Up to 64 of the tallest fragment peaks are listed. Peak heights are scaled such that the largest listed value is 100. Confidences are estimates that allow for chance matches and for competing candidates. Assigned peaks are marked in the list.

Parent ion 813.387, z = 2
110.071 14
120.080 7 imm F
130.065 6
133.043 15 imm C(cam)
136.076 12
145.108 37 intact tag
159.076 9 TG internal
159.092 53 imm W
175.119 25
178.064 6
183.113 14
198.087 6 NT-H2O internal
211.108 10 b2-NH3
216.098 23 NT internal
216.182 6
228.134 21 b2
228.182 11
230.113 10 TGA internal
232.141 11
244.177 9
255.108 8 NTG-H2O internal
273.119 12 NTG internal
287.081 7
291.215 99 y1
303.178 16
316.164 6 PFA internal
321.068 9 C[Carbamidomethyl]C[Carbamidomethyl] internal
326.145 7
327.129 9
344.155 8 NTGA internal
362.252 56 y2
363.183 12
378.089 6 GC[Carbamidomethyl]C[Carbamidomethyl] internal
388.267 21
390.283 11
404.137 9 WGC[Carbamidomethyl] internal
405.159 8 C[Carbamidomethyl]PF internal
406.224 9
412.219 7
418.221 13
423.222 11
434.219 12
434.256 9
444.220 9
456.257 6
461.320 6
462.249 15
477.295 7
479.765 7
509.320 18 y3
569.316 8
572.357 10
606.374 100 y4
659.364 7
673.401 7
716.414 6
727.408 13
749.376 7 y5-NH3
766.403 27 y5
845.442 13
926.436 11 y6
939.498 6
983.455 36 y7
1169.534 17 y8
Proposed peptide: LNTGAWGC[Carbamidomethyl]C[Carbamidomethyl]PFAK[iTRAQ4plex]
Probability correct: 0.99
Mods: carbamidomethylation on C8, carbamidomethylation on C9 and an iTRAQ 4-plex tag on K13
Chemical formula: C69[13C]3H108N19[15N]O19S2
Theoretical neutral mass: 1624.7612 Da
Matched intensity: 62%
Protein: Progranulin (Grn, P28798)

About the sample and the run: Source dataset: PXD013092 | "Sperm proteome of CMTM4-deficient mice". Species of origin: Mus musculus. Conditions of this sample: material: sperm; itraq mix: Cmtm4 knockout and wild type. Digestion enzyme: trypsin. Note that the instrument was Q Exactive.